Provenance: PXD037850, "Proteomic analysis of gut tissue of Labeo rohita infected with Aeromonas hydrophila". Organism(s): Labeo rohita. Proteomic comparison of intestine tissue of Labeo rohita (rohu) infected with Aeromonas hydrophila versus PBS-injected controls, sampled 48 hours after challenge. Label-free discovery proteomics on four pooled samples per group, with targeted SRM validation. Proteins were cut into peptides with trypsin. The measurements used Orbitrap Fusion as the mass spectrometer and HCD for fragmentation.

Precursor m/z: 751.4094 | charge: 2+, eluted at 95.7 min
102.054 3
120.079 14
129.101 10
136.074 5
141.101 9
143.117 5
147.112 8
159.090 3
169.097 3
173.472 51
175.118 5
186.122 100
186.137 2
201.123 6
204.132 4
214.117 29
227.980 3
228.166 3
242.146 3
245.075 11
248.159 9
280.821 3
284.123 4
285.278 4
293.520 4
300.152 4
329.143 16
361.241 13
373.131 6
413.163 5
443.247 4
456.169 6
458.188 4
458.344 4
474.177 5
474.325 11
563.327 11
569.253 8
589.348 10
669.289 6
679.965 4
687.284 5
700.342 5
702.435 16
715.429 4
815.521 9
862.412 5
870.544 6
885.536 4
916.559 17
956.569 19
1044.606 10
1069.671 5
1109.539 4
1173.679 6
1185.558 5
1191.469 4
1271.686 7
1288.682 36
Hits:
1) [+57.0215]-GVDEQTIIDILTK (0.65)
2) another sequence or form (0.35)
Assigned peaks:
102.054 3 Imm-E
120.079 14 ?
129.101 10 y(1)-H2O
136.074 5 ?
141.101 9 ?
143.117 5 ?
147.112 8 y(1)
159.090 3 ?
169.097 3 ?
173.472 51 ?
175.118 5 ?
186.122 100 a(2)
186.137 2 ?
201.123 6 ?
204.132 4 ?
214.117 29 b(2)
227.980 3 ?
228.166 3 ?
242.146 3 ?
245.075 11 DE internal
248.159 9 y(2)
280.821 3 ?
284.123 4 ?
285.278 4 ?
293.520 4 ?
300.152 4 ?
329.143 16 b(3)
361.241 13 y(3)
373.131 6 DEQ internal
413.163 5 ?
443.247 4 TIID internal
456.169 6 ?
458.188 4 b(4)
458.344 4 ?
474.177 5 DEQT internal
474.325 11 y(4)
563.327 11 ?
569.253 8 ?
589.348 10 y(5)
669.289 6 b(6)-H2O
679.965 4 ?
687.284 5 b(6)
700.342 5 ?
702.435 16 y(6)
715.429 4 ?
815.521 9 y(7)
862.412 5 ?
870.544 6 ?
885.536 4 ?
916.559 17 y(8)
956.569 19 ?
1044.606 10 y(9)
1069.671 5 ?
1109.539 4 ?
1173.679 6 y(10)
1185.558 5 ?
1191.469 4 ?
1271.686 7 y(11)-NH3
1288.682 36 y(11)